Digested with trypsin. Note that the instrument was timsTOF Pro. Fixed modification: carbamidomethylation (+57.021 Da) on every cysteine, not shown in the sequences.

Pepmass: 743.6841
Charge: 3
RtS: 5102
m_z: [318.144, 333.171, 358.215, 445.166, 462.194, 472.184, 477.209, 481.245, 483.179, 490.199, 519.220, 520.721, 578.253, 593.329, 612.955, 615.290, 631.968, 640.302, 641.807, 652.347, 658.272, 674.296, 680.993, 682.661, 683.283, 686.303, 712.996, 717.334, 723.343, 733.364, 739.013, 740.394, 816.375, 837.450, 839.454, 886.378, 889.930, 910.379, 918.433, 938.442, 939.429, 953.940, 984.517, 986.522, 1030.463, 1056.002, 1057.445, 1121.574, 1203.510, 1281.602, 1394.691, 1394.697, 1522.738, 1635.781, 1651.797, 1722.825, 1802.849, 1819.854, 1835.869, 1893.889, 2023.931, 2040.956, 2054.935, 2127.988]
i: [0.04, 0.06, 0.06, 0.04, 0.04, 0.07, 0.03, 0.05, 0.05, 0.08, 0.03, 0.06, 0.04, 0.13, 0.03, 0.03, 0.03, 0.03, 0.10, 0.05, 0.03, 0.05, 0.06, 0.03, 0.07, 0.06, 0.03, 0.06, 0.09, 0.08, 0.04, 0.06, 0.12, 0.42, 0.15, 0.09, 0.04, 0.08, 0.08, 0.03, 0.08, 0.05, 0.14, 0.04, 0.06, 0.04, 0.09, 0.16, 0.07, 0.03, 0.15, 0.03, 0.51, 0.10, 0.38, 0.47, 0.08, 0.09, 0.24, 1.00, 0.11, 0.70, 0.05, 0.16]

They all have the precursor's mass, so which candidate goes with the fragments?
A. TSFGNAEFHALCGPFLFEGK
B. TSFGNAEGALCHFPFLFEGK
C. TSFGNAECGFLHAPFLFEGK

Pick B, TSFGNAEGALCHFPFLFEGK. For the b and y ions, the match counts are 11 for A, 16 for B and 11 for C.

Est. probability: 99%
Fragment matches:
| m/z | ion |
|---|---|
| 318.144 | b3-H2O |
| 333.171 | y3 |
| 445.166 | internal CHF |
| 578.253 | b6 |
| 593.329 | y5 |
| 631.968 | y17³⁺ |
| 680.993 | y18³⁺ |
| 733.364 | y12²⁺ |
| 740.394 | y6 |
| 837.450 | y7 |
| 938.442 | y17-H2O²⁺ |
| 984.517 | y8 |
| 1121.574 | y9 |
| 1281.602 | y10 |
| 1394.691 | y11 |
| 1522.738 | y13 |
| 1651.797 | y14 |
| 1722.825 | y15 |
| 1819.854 | y16-NH3 |
| 1893.889 | y17 |
| 2023.931 | y18-NH3 |
| 2040.956 | y18 |
| 2127.988 | y19 |